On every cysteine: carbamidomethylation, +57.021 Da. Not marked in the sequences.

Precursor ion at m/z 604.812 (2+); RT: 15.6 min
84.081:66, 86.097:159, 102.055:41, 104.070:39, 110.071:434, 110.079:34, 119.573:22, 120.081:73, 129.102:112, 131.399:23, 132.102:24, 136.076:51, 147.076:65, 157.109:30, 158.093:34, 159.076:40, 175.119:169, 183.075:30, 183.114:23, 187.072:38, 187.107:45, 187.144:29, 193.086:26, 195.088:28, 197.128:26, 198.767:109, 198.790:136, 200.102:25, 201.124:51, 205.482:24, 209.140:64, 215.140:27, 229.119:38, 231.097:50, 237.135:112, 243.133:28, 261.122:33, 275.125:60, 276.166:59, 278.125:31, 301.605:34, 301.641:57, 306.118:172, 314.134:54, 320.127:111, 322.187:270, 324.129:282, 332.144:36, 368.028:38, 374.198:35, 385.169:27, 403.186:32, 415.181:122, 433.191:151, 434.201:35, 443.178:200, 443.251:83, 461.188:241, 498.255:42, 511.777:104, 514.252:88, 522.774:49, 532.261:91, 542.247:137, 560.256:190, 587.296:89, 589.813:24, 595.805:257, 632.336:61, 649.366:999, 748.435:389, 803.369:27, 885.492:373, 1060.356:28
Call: EGHHVPYITR (near certain)
Mods: none | Monoisotopic mass: 1207.6098 Da | Share of listed intensity explained: 70% | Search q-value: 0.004 | Protein match: Mucin-2 (Muc2, Q80Z19) | Residues: 941-950 | Termini: one end was not made by the enzyme
Fragment matches: y5 at 649.366, immonium H at 110.071, y6 at 748.435, y7 at 885.492, b3 at 324.129, precursor-H2O++ at 595.805, b4 at 461.188, b4-H2O at 443.178, b5 at 560.256, b3-H2O at 306.118, y1 at 175.119, immonium L/I at 86.097, a4 at 433.191, b5-H2O at 542.247, HV internal at 237.135, y8++ at 511.777, a5 at 532.261, y7++ at 443.251, HV-CO internal at 209.140, y5-NH3 at 632.336, HH internal at 275.125, y2 at 276.166, immonium Y at 136.076, a1 at 102.055, a2 at 159.076, b2 at 187.072, GHH internal at 332.144, y1-NH3 at 158.093, PY internal at 261.122, y1-H2O at 157.109, IT-CO internal at 187.144, GH internal at 195.088, IT internal at 215.140, VP internal at 197.128

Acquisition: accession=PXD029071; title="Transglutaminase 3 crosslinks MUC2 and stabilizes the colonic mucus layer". The material is from Mus musculus. Sample details: strain: C57BL/6N; material: colonic mucus, MUC2 gel band; genotype: wild type. Protease for the digest: trypsin. Acquisition: HCD on Q Exactive HF.